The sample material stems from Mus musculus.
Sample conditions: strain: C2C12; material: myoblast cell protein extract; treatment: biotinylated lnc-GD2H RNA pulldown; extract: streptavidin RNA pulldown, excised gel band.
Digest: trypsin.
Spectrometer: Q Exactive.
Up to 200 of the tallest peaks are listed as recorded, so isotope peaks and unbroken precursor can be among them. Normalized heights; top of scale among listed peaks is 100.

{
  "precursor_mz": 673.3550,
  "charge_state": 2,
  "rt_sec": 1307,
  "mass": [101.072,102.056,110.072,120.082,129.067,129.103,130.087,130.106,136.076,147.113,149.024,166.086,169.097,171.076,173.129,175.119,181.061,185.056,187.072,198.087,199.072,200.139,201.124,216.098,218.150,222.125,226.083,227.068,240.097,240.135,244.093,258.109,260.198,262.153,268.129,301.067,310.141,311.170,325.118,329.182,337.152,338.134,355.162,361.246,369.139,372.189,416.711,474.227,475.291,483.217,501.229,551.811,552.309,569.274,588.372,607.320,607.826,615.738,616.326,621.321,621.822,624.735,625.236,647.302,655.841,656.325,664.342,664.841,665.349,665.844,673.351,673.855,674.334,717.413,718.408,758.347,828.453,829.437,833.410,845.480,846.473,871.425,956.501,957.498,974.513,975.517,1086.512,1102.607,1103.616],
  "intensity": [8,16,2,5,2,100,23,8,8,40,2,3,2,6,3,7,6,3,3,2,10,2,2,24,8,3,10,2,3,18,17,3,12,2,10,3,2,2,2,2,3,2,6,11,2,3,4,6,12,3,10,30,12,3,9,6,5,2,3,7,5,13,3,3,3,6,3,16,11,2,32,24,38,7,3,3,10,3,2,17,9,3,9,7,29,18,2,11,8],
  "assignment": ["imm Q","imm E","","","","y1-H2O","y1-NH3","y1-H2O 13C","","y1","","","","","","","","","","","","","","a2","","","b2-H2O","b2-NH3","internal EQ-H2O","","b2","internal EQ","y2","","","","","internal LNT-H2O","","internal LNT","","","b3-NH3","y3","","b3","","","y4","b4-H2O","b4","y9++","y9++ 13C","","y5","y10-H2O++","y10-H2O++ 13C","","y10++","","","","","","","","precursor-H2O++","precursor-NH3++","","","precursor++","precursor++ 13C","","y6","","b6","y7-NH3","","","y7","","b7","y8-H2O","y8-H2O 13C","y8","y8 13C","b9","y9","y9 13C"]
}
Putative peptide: NEKEQELNTLK, probability 0.99
PTMs: none
Theoretical neutral mass: 1344.6885 Da
Precursor error: +5.2 ppm
Bonds covered: 10 of 10
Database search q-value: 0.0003
Organism: Mus musculus
Neutral mass: 1344.695 Da
Order not shown by the fragments: none